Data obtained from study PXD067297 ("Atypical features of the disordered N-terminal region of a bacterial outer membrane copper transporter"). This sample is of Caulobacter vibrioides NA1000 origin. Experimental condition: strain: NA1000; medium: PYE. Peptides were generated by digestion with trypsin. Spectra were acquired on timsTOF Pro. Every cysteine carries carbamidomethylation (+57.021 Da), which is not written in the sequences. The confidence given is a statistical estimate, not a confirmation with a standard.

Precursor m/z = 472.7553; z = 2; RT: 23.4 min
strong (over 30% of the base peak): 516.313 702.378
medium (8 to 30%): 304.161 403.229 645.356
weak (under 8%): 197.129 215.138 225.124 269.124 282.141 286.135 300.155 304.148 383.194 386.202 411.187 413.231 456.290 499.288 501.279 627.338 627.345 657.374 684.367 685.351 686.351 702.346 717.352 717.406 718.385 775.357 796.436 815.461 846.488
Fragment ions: 215.14 -> a2, 225.12 -> b2-H2O, 282.14 -> b3-H2O, 300.16 -> b3, 304.16 -> y2, 386.20 -> y3-NH3, 403.23 -> y3, 411.19 -> b4-H2O, 499.29 -> y4-NH3, 516.31 -> y4, 627.35 -> y5-H2O, 645.36 -> y5, 684.37 -> y6-H2O, 685.35 -> y6-NH3, 702.38 -> y6, 815.46 -> y7
Likeliest peptide: EIGEIVER (0.99)
Mods: none; Elemental formula: C40H69N11O15; Mass error: -1.5 ppm; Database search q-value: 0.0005; Protein match: Multifunctional fatty acid oxidation complex subunit alpha FadJ (CCNA_00074, A0A0H3C4F3); Organism: Caulobacter vibrioides